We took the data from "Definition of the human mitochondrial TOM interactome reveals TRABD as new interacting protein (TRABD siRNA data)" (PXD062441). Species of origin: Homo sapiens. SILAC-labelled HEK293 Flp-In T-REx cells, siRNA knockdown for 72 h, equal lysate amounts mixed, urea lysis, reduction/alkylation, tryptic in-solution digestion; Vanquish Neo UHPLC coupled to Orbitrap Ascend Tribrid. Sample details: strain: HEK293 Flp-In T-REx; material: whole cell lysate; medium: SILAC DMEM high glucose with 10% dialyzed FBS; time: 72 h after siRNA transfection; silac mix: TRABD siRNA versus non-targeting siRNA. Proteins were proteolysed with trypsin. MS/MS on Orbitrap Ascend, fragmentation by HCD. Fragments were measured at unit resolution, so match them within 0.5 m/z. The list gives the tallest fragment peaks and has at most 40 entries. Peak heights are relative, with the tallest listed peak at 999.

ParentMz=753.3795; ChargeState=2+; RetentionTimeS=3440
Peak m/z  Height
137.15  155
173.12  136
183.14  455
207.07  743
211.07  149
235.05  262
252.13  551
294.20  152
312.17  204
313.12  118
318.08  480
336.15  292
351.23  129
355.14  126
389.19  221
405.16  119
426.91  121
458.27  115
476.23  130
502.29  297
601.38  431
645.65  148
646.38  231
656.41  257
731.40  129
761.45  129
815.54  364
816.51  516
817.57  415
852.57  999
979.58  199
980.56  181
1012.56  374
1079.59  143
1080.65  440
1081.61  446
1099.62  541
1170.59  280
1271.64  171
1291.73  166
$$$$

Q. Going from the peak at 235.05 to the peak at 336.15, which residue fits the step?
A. Difference 101.10, in line with threonine (T) (residue mass 101.05).

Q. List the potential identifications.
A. SFTASC[+57.0215]PVSAFVPK[+8.0142], 99%

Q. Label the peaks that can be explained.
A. 137.15 = y1-H2O, 207.07 = a2, 235.05 = b2, 252.13 = y2, 318.08 = b3-H2O, 336.15 = b3, 351.23 = y3, 389.19 = b4-H2O, 426.91 = y8(2+), 476.23 = b5-H2O, 656.41 = y6, 852.57 = y8, 1012.56 = y9, 1099.62 = y10, 1170.59 = y11, 1271.64 = y12

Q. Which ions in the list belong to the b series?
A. b2 and b3.

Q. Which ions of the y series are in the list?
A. y2, y3, y6, y8, y9, y10, y11 and y12.

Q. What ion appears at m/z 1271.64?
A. m/z 1271.64 = y12; the last 12 residues (TASCPVSAFVPK), charge 1+.

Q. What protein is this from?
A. Oxaloacetate tautomerase FAHD1, mitochondrial (FAHD1, Q6P587), residues 121 to 134.